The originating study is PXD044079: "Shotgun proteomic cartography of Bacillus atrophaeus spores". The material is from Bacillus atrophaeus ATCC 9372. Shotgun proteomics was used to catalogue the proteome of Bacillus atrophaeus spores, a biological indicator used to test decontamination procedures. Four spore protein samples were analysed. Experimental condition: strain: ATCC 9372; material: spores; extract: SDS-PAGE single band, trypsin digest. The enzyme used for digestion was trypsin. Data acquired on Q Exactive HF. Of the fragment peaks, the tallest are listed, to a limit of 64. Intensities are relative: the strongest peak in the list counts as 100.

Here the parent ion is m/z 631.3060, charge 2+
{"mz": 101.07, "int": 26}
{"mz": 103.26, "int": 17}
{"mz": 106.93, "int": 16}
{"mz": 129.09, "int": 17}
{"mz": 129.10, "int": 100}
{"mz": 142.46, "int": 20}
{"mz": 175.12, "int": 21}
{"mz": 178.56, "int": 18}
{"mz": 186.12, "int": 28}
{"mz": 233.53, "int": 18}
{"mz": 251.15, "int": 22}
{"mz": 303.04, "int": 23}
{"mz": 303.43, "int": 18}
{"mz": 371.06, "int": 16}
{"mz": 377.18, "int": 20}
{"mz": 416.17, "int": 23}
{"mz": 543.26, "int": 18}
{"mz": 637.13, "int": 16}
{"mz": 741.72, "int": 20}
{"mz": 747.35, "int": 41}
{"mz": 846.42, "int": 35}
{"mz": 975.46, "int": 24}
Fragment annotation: y1+ +R 175.12, y3+ +SD 377.18, y6+ +QEI 747.35, y7+ +V 846.42, y8+ +E 975.46, b4+ 416.17, y9-H2O++ 543.26, imm. Q 101.07
Shortlist:
1. ASQEVQEISDR, 99%
PTMs: none
Elemental formula: C50H84N16O22
Calculated monoisotopic mass: 1260.5946 Da
Precursor error: +2.2 ppm
Bond coverage: 5 of 10
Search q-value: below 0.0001
Protein: Carbohydrate ABC transporter (ATP-binding protein) (BATR1942_13625, A0ABN3ZH58)
Taxon: Bacillus atrophaeus